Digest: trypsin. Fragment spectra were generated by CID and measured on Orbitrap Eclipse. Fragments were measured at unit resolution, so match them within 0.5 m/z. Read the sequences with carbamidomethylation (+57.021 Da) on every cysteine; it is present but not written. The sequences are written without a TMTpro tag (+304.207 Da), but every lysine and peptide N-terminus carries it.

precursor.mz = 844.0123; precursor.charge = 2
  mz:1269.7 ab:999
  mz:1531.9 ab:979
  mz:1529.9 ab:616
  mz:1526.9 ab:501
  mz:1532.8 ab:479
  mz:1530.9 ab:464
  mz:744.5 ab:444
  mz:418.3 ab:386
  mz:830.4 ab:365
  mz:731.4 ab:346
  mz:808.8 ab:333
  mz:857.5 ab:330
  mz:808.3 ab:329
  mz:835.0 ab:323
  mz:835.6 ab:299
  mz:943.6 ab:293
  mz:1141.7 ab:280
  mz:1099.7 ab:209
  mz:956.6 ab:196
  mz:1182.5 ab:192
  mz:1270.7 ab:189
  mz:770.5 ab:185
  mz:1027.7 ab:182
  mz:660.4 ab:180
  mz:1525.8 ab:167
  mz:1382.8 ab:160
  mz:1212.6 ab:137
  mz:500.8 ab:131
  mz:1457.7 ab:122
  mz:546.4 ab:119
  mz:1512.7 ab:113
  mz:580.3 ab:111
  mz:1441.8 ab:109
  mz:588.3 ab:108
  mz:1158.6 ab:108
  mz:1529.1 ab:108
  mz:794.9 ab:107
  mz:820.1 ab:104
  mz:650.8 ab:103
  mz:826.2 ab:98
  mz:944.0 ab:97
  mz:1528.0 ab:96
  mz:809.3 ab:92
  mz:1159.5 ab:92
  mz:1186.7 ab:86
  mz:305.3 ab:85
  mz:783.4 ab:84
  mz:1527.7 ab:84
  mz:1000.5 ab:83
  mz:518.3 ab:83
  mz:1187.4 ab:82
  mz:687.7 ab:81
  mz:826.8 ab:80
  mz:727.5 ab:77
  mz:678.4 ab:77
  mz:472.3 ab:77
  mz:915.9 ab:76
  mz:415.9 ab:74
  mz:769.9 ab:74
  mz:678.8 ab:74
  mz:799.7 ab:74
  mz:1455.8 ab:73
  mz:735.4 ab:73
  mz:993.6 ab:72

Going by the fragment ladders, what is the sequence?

The neutral mass of the precursor (m/z 844.0123, 2+) is 1686.010 Da.

y series, read from the C-terminus, beginning at water plus a proton (19.018):
y(n) 588.3: +569.3 = possibly H + K(+304.21) (order not shown)
y(n) 744.5: +156.2 = possibly R, or G + V (order not shown)
y(n) 857.5: +113.0 = L/I
y(n) 956.6: +99.1 = V
y(n) 1027.7: +71.1 = A
y(n) 1141.7: +114.0 = N
y(n) 1212.6: +70.9 = A
y(n) 1269.7: +57.1 = G
Beyond the last y ion, up to the whole peptide (MH+): 417.3 = L/I with the terminal +304.21

Take a proton (1.007) as the start and read the b series from the N-terminus:
b1 418.3: +417.3 = L/I with the terminal +304.21
b(n) 546.4: +128.1 = possibly Q, or A + G (order not shown)
b(n) 660.4: +114.0 = N
b(n) 731.4: +71.0 = A
b(n) 830.4: +99.0 = V
b(n) 943.6: +113.2 = L/I
b(n) 1000.5: +56.9 = G
b(n) 1099.7: +99.2 = V
b(n) 1186.7: +87.0 = S
b(n) 1441.8: +255.1 = possibly R + V (order not shown)
MH+ less water exceeds the last b ion by 227.2, corresponding to possibly A + R, or L/I + N, or Q + V (order not shown)

Sequence with mass gaps: LGANAVLGVS<gap 255.1><gap 227.2>. Any L could be I.

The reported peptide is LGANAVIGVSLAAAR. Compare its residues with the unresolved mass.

Gap 255.1 -> LAA (255.158)
Gap 227.2 -> AR (227.138)
Its calculated mass is 1686.011 Da, and the precursor gives 1686.010.

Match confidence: 99%
Peak annotations: y_6 at 588.3 | y_8 at 744.5 | y_9 at 857.5 | y_10 at 956.6 | y_11 at 1027.7 | y_12 at 1141.7 | y_13 at 1212.6 | y_14 at 1269.7 | b_1 at 418.3 | b_3 at 546.4 | b_4 at 660.4 | b_5 at 731.4 | b_6 at 830.4 | b_7 at 943.6 | b_8 at 1000.5 | b_9 at 1099.7 | b_10 at 1186.7 | b_13 at 1441.8 | y_8-NH3 at 727.5 | a_3 at 518.3 | prec-H2O++ at 835.0 | y_14 M+1 at 1270.7